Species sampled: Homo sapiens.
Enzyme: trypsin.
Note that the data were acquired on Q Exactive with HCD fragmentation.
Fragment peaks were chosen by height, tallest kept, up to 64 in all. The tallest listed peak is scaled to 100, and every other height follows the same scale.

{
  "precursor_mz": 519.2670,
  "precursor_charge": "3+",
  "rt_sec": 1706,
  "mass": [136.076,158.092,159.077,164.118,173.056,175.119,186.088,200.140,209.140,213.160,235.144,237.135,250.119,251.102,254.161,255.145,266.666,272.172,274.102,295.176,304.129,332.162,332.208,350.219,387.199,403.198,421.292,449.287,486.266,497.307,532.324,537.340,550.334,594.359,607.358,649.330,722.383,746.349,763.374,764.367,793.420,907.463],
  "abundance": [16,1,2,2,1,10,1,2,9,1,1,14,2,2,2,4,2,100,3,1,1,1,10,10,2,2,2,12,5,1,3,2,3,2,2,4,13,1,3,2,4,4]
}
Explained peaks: y2 272.172; immonium Y 136.076; b2 237.135; b7 722.383; b4 449.287; y1 175.119; b3 350.219; b3-H2O 332.208; a2 209.140; y4 486.266; y2-NH3 255.145; b8 793.420; b9 907.463; y5 649.330; internal-TGD 274.102; b5 550.334; b5-H2O 532.324; y6 763.374; y3 387.199; b6 607.358; y2-H2O 254.161; a4 421.292; b5-H2O++ 266.666; internal-TG 159.077; y1-NH3 158.092; y6-NH3 746.349; internal-AN 186.088; internal-GD 173.056; b6-H2O++ 295.176; internal-VL 213.160
Peptide call: HVLVTGDANYVDPR [confident]
Modified residues: none | Formula: C68H106N20O22 | Precursor mass error: +0.1 ppm | Backbone bonds with an ion: 12 of 13 | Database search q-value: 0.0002 | Source protein: Filensin (BFSP1, Q12934) | Protein positions: 470-483 | Protein's organism: Homo sapiens | Residues whose order the peaks leave open: H1-V2